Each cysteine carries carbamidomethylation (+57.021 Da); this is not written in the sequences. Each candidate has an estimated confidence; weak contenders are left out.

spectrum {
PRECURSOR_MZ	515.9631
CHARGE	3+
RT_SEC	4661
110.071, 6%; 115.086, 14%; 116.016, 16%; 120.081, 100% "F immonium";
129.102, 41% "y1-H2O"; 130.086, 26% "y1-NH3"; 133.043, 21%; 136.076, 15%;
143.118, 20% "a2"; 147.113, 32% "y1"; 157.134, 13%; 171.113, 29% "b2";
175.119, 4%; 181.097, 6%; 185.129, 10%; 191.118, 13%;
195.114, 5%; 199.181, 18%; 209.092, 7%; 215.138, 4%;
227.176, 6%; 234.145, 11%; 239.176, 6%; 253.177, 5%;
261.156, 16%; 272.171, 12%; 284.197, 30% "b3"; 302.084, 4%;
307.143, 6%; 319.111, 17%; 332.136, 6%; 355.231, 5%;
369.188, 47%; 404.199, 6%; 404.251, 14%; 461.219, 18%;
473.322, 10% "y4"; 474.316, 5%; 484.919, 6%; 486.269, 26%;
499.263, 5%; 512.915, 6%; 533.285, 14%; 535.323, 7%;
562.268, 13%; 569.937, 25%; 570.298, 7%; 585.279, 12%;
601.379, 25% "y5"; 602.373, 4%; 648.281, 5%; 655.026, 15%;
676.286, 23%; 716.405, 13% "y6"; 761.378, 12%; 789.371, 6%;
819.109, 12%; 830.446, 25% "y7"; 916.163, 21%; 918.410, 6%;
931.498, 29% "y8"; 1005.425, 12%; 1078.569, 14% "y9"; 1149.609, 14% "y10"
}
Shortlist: {"IGILAFTNDQGLRK": "99%"}
PTMs: none
Molecular formula: C69H116N20O20
Precursor mass error: -0.0 ppm
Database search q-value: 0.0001
Neutral mass: 1544.867 Da

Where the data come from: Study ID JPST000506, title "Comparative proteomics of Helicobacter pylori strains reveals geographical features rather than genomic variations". Experimental condition: organism: Helicobacter pylori. Digestion of the proteins employed trypsin.